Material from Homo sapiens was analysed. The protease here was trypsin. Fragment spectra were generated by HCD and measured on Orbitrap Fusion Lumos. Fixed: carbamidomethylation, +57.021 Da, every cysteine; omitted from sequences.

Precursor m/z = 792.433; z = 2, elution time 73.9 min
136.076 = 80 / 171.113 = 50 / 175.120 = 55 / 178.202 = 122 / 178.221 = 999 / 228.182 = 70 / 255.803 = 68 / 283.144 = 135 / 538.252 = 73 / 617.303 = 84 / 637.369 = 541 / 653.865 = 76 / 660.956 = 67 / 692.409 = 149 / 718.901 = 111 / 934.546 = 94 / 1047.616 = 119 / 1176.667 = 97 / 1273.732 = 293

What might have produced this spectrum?
FYPELK(gg)LAYAVR
Certainty: 99%

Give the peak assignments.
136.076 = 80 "imm(Y)" / 171.113 = 50 "int AV" / 175.120 = 55 "y1" / 178.202 = 122 "?" / 178.221 = 999 "?" / 228.182 = 70 "?" / 255.803 = 68 "?" / 283.144 = 135 "a2" / 538.252 = 73 "?" / 617.303 = 84 "?" / 637.369 = 541 "y10 2+" / 653.865 = 76 "?" / 660.956 = 67 "?" / 692.409 = 149 "y6" / 718.901 = 111 "y11 2+" / 934.546 = 94 "y7" / 1047.616 = 119 "y8" / 1176.667 = 97 "y9" / 1273.732 = 293 "y10"

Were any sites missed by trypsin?
None.

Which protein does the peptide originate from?
ATP-dependent RNA helicase DDX19A (DDX19A, Q9NUU7), residues 187 to 198; the same sequence is also encoded elsewhere (other genes: 1).

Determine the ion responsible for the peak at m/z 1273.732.
The ion y10 accounts for m/z 1273.732: the last 10 residues (PELKLAYAVR), charge 1+.

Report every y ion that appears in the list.
y1, y6, y7, y8, y9, y10 and y11.